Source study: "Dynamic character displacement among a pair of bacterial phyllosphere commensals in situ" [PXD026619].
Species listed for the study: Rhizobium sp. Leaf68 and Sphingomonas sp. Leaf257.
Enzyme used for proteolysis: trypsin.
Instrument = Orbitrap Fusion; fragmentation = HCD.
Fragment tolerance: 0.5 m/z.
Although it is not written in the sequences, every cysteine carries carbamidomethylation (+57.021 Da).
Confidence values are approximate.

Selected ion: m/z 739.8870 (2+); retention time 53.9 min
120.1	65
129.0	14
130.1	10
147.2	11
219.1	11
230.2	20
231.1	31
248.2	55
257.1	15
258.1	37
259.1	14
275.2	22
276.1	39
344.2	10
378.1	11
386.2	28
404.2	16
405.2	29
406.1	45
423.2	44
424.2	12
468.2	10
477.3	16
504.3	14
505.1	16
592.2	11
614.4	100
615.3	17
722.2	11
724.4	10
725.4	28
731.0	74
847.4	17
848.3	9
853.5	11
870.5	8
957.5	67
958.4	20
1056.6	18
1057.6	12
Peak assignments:
120.1,imm F
129.0,y1-H2O
147.2,y1
248.2,a2
258.1,b2-H2O
275.2,y2
276.1,b2
386.2,y3-H2O
404.2,y3
405.2,b3-H2O
406.1,b3-NH3
423.2,b3
424.2,b3 isotope
504.3,b4-H2O
505.1,b4-NH3
592.2,b5-NH3
614.4,y5
615.3,y5 isotope
724.4,y6-H2O
725.4,y6-NH3
731.0,prec-H2O++
847.4,b7-H2O
848.3,b7-H2O isotope
853.5,y7-NH3
870.5,y7
957.5,y8
958.4,y8 isotope
1056.6,y9
First choice: QFFVSQQPIEQK, probability 99%
PTMs: none
Formula: C68H103N17O20
Error: +2.0 ppm
Intensity explained: 83%
Bond coverage: 8 of 11
Source protein: Catalase (N4G62_00010, A0ABU5LKE7)
Residues: 481-492